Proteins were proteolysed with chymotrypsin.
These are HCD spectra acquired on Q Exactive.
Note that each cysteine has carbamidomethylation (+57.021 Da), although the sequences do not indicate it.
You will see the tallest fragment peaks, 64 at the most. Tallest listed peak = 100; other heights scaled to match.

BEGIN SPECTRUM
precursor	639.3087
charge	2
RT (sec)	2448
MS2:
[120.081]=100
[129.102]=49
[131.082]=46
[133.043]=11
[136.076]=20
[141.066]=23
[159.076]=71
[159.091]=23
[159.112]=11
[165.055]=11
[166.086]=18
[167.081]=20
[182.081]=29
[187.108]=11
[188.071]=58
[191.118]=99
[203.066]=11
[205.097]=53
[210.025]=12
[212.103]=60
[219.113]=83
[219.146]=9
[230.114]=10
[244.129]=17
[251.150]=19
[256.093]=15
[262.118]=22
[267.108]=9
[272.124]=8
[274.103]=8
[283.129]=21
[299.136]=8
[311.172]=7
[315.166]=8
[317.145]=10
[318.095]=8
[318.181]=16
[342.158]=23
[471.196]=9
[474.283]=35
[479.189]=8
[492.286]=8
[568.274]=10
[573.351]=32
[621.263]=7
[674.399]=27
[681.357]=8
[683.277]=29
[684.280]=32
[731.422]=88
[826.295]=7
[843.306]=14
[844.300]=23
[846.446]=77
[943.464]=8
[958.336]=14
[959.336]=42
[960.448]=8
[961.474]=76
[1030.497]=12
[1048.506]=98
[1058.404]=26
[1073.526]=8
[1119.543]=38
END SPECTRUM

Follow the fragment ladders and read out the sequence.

The precursor ion at m/z 639.3087 carries charge 2+, so its neutral mass is 1276.603 Da.

y series read C-terminus first; origin at water plus a proton (19.018):
y1 205.097: +186.079 = W
y2 318.181: +113.084 = L/I
y3 474.283: +156.102 = R
y4 573.351: +99.068 = V
y5 674.399: +101.048 = T
y6 731.422: +57.023 = G
y7 846.446: +115.024 = D
y8 961.474: +115.028 = D
y9 1048.506: +87.032 = S
y10 1119.543: +71.037 = A
Final y -> MH+: 158.07 = a gap that fits A + S, or G + T (order open)

b fragments, read from the N-terminus, starting with one proton (1.007):
b2 159.076: +158.069 = a gap that fits A + S, or G + T (order open)
b3 230.114: +71.038 = A
b4 317.145: +87.031 = S
b 1073.526: +756.381 = a stretch of undetermined residues
Between the last b ion and the whole peptide (MH+ - H2O): 186.07 = W

Sequence with mass gaps: <gap 158.069>ASDDGTVRLW. L is written for L/I.

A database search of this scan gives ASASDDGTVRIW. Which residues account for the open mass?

The gap of 158.069 is AS, calculated 158.069.
Its calculated mass is 1276.605 Da, and the precursor gives 1276.603.

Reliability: secure, 99%
Identified fragments: 205.097: y1, 318.181: y2, 474.283: y3, 573.351: y4, 674.399: y5, 731.422: y6, 846.446: y7, 961.474: y8, 1048.506: y9, 1119.543: y10, 159.076: b2, 230.114: b3, 317.145: b4, 1073.526: b11, 943.464: y8-H2O, 1030.497: y9-H2O, 141.066: b2-H2O, 212.103: b3-H2O, 299.136: b4-H2O, 131.082: a2, 203.066: int SD, 256.093: int ASD-H2O, 274.103: int ASD, 318.095: int SDD, 159.091: Imm-W